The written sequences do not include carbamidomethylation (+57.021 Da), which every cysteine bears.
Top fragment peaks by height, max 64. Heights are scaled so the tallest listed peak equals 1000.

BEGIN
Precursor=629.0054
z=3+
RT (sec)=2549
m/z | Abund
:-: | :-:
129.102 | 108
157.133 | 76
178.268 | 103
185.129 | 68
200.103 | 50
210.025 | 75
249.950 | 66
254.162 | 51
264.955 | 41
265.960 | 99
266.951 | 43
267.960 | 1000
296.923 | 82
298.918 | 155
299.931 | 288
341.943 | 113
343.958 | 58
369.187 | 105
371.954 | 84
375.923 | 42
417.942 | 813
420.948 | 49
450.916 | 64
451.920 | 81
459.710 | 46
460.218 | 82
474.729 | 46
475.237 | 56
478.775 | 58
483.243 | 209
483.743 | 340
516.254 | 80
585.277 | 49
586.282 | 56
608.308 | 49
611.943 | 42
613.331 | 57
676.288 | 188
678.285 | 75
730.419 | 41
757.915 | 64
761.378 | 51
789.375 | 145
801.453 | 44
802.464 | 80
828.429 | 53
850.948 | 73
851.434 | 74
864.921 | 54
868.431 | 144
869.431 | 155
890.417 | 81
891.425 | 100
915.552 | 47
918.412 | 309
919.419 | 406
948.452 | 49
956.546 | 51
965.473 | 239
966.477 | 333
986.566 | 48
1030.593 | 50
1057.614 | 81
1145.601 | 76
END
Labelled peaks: y10 at 1030.593, y15^2 at 757.915, y17^2 +GE at 850.948, b2 +LA at 185.129, y1-H2O at 129.102, y9-NH3 at 956.546, y9-NH3^2 at 478.775, b11-H2O at 965.473, a2 at 157.133
Peptide call: LAGEGQAIDGAELSKGQLK [60%]; or something else [40%]
Neutral mass: 1883.994 Da

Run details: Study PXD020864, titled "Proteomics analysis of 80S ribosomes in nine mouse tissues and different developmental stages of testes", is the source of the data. The sample is from Mus musculus. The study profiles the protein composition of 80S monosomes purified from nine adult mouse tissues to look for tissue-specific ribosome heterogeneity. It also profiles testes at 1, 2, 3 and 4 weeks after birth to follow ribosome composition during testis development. Sample conditions: material: brain; time: adult; extract: 80S ribosome (monosome) proteins. For digestion, trypsin was used. Run on Orbitrap Fusion Lumos, fragmented with HCD.